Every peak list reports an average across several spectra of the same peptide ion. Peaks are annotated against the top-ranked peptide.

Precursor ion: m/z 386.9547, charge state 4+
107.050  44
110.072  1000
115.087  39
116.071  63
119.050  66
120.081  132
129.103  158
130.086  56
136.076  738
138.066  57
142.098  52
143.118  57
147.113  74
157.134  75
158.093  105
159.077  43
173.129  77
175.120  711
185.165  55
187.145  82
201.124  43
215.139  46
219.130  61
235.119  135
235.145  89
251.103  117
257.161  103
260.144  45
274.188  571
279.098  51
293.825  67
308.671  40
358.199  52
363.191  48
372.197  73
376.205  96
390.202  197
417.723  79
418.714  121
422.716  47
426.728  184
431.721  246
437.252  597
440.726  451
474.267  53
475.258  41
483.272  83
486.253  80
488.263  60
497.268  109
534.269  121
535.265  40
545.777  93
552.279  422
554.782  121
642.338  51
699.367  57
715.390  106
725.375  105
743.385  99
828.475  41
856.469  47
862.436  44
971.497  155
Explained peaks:
175.120  y1
274.188  y2
437.252  y3
219.130  y3²⁺
552.279  y4
235.119  b2
260.144  b4²⁺
308.671  b5²⁺
390.202  b6²⁺
440.726  b7²⁺
497.268  b8²⁺
554.782  b9²⁺
158.093  y1-NH3
257.161  y2-NH3
534.269  y4-H2O
862.436  b7-H2O
431.721  b7-H2O²⁺
488.263  b8-H2O²⁺
545.777  b9-H2O²⁺
187.145  internal TL-CO
215.139  internal TL
251.103  internal DY-CO
279.098  internal DY
475.258  internal PYTL
642.338  internal PQRPY
743.385  internal PQRPYT
110.072  immonium H
136.076  immonium Y
535.265  y4-H2O 13C
Matches:
1. HPQRPYTLDYVR (confidence 99%)
Formula: C70H105N21O19; Share of listed intensity explained: 71%

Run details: The sample originates from Escherichia coli. Acquired with HCD fragmentation.